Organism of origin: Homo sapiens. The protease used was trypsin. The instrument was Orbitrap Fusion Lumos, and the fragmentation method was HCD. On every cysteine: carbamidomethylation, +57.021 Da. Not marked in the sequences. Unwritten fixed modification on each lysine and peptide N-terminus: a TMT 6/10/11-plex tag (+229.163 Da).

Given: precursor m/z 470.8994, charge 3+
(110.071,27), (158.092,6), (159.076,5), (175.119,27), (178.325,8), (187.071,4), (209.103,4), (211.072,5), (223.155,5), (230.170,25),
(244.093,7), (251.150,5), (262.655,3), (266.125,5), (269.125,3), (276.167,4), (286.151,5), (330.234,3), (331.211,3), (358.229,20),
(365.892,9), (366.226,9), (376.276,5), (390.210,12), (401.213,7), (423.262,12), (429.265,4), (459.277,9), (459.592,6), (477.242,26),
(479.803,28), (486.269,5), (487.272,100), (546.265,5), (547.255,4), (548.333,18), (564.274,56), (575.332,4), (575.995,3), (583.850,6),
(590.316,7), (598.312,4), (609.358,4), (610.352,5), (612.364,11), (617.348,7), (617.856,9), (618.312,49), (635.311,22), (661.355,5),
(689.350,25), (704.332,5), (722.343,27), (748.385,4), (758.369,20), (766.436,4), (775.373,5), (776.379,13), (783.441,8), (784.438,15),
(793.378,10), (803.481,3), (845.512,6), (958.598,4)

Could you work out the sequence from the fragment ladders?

Precursor at m/z 470.8994 and 3+, hence neutral mass 1409.676 Da.

Here is the y series, read from the C-terminus and starting from water plus a proton (19.018):
y1 175.119: +156.101 = R
y3 390.210: +215.091 = a gap that could be N + T, or Q + S
y4 477.242: +87.032 = S
y5 564.274: +87.032 = S
y6 635.311: +71.037 = A
y7 722.343: +87.032 = S
y8 793.378: +71.035 = A
Remaining mass between the last y ion and MH+: 617.31 = residues left unassigned

b series, N-terminal residue first, counted from a proton (1.007):
b1 358.229: +357.222 = Q with the terminal +229.16
b2 487.272: +129.043 = E
b3 618.312: +131.040 = M
b4 689.350: +71.038 = A
b5 776.379: +87.029 = S

So far the sequence reads QEMASASS<215.091>R, with masses in place of the unread parts.

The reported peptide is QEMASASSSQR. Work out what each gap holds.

- SQ: calculated 215.091, observed 215.091
The whole peptide comes to 1409.677 Da, against 1409.676 measured.

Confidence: confident, 99%
Identified fragments:
y1-NH3 158.092
internal AS 159.076
y1 175.119
tag ion 230.170
y2-NH3 286.151
a1 330.234
b1 358.229
y3 390.210
a2 459.277
y4 477.242
b2 487.272
y5-H2O 546.265
y5 564.274
a3 590.316
b3 618.312
y6 635.311
a4 661.355
b4 689.350
y7-H2O 704.332
y7 722.343
a5 748.385
b5-H2O 758.369
y8-H2O 775.373
b5 776.379
y8 793.378